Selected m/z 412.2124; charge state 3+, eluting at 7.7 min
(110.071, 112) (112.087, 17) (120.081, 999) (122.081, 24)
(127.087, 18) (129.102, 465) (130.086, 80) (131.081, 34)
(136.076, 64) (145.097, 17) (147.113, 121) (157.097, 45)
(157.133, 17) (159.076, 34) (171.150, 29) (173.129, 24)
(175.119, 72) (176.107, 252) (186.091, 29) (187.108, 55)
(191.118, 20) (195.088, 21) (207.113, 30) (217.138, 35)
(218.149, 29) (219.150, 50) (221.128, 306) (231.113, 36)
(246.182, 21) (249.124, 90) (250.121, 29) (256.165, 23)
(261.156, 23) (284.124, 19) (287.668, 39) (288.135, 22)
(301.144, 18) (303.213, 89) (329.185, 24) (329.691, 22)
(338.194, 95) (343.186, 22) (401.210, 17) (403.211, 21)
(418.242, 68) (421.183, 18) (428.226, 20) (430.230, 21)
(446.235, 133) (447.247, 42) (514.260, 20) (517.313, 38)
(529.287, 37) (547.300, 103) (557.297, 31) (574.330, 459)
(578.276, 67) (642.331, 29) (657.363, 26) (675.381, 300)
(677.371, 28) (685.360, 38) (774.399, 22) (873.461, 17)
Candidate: ASTSFVSHKDR (about even, 40%); else NRGITMTENAK (less likely, 10%)
Precursor neutral mass: 1233.615 Da
Assignments, taking the likeliest candidate: 110.07 = immonium H | 112.09 = immonium R-NH3 | 120.08 = immonium F | 131.08 = a2 | 159.08 = b2 | 175.12 = y1 | 401.21 = y3-NH3 | 418.24 = y3 | 642.33 = y5

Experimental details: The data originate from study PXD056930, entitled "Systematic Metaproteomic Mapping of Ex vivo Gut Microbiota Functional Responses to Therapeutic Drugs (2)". Sample conditions: organism: human gut metagenome; material: feces (ex vivo cultured gut microbiota). Digestion of the proteins employed trypsin. Mass spectrometer: Orbitrap Exploris 480. Fragmentation method: HCD.